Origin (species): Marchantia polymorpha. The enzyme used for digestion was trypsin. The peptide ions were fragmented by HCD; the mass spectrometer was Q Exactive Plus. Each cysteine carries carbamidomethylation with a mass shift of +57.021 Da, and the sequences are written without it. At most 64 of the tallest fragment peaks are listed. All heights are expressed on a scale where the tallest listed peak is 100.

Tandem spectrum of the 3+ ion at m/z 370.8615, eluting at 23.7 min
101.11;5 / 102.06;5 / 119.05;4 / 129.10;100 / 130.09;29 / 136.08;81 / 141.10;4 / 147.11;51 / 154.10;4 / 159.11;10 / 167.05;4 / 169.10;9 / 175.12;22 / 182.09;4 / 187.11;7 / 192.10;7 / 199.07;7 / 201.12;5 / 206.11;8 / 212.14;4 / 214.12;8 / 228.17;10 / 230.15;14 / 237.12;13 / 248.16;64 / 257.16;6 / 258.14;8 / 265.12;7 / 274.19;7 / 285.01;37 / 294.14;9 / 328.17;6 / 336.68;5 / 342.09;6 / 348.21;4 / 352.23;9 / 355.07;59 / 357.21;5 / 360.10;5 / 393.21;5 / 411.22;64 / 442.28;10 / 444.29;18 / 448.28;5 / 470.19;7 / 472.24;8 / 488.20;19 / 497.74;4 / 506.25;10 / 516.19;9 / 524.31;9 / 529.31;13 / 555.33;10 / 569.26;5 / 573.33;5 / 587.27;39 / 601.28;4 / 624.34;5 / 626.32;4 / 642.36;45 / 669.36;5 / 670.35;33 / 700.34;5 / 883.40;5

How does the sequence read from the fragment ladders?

With m/z 370.8615 and charge 3+, the precursor has a neutral mass of 1109.563 Da.

y series read C-terminus first; origin at water plus a proton (19.018):
y1 147.11: +128.09 = K
y2 248.16: +101.05 = T
y3 411.22: +163.06 = Y
y4 524.31: +113.09 = L/I
y ion 883.40: +359.09 = a stretch of undetermined residues
From the last y ion up to MH+: 227.17 = perhaps K + V (order unknown)

b series read N-terminus first; origin at a proton (1.007):
b2 228.17: +227.16 = perhaps K + V (order unknown)
b3 357.21: +129.04 = E
b4 472.24: +115.03 = D
b5 587.27: +115.03 = D

That gives [227.16]EDDLYTK; these steps do not settle the rest. L is written for L/I.

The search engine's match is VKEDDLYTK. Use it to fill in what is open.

Gap 227.16 -> VK (227.163)
Calculated mass 1109.560 Da; observed 1109.563 Da.

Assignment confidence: confident
Annotation: immonium K (101.11), immonium E (102.06), y1-H2O (129.10), y1-NH3 (130.09), immonium Y (136.08), y1 (147.11), y3^2+ (206.11), b2 (228.17), y2-H2O (230.15), internal-YT-CO (237.12), y2 (248.16), internal-KE (258.14), internal-YT (265.12), b5^2+ (294.14), internal-EDD-H2O (342.09), b3 (357.21), internal-EDD (360.10), y3-H2O (393.21), y3 (411.22), b4 (472.24), internal-KEDD (488.20), y8-NH3^2+ (497.74), y8^2+ (506.25), y4 (524.31), b5-H2O (569.26), b5 (587.27), y7 (883.40)